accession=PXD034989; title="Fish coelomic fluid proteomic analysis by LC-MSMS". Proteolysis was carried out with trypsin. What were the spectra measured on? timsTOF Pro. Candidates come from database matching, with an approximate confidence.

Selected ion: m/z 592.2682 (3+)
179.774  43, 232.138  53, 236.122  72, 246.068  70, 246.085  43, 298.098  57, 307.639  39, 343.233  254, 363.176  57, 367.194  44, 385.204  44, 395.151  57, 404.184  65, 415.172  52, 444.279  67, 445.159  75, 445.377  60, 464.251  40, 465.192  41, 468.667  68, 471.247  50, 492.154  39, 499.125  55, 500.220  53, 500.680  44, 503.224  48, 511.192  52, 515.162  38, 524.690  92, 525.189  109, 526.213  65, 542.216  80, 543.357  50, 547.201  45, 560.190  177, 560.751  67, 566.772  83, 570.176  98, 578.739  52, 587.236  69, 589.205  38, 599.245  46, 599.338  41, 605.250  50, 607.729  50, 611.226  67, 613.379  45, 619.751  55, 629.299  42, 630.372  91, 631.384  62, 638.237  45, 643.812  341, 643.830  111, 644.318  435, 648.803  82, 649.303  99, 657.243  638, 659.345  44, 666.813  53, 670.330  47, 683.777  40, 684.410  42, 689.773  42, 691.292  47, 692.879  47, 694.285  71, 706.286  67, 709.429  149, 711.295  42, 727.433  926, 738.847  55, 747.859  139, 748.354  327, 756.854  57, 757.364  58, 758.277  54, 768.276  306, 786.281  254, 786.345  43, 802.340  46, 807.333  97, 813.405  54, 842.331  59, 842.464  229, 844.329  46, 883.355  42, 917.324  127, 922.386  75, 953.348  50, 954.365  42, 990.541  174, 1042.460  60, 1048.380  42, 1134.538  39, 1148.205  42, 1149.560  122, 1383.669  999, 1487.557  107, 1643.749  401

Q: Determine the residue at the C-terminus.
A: It is lysine (K).

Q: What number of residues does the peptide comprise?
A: Peptide length = 15 residues.

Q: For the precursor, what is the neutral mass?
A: 1773.783 Da, the result of (m/z minus 1.00728) times 3.

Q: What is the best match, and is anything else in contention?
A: MMEPHC[+57.0215]FDPSVTPVK - firm, 99%

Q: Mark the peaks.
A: internal-HC[+57.0215] at 298.098, y3 at 343.233, internal-PHC[+57.0215] at 395.151, y4 at 444.279, b8(2+) at 524.690, b8(2+)+i at 525.189, internal-PHC[+57.0215]F at 542.216, y5 at 543.357, internal-HC[+57.0215]FD at 560.190, y10-NH3(2+) at 566.772, b10-H2O(2+) at 607.729, y6 at 630.372, y11(2+) at 643.812, y11(2+)+i at 644.318, internal-PHC[+57.0215]FD at 657.243, y7-H2O at 709.429, y7 at 727.433, y13-H2O(2+) at 747.859, y13-NH3(2+) at 748.354, y13(2+) at 756.854, a6 at 758.277, b6-H2O at 768.276, b6 at 786.281, y8 at 842.464, b8 at 1048.380, y10 at 1149.560, y12 at 1383.669, y14 at 1643.749

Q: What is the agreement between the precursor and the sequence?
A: The calculated m/z equals 592.2702; accordingly, the error equals -3.4 ppm.

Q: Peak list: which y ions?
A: y3, y4, y5, y6, y7, y8, y10, y11, y12, y13 and y14.